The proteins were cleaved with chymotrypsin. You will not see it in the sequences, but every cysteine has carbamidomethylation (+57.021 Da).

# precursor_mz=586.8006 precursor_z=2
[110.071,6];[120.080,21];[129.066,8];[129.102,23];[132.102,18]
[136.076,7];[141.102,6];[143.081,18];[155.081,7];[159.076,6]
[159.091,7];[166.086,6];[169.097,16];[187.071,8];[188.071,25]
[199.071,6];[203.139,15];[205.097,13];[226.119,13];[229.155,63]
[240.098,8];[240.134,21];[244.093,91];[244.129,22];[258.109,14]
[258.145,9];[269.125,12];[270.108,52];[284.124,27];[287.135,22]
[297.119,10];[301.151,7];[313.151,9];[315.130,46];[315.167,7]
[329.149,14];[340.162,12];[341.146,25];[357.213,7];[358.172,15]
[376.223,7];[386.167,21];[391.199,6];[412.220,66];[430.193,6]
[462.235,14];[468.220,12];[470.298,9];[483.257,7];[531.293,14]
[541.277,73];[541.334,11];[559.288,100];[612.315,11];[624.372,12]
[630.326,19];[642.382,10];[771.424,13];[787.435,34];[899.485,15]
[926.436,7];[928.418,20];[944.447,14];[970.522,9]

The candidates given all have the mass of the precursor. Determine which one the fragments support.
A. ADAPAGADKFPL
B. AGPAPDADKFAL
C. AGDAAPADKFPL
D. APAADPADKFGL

AGDAAPADKFPL, listed as C. b and y ions matched in the spectrum: 6 for A, 4 for B, 9 for C and 3 for D.

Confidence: confident
Peaks accounted for: 559.288 [int PADKF], 244.093 [b(3)], 412.220 [int PADK], 229.155 [y(2)], 315.130 [b(4)], 787.435 [y(7)], 284.124 [int PAD], 287.135 [a(4)], 386.167 [b(5)], 240.134 [int AAP], 120.080 [imm(F)], 132.102 [y(1)], 358.172 [a(5)], 258.109 [int DAA], 462.235 [int ADKF], 944.447 [b(10)], 297.119 [b(4)-H2O], 129.066 [b(2)], 315.167 [int ADK], 376.223 [y(3)], 926.436 [b(10)-H2O], 391.199 [int DKF]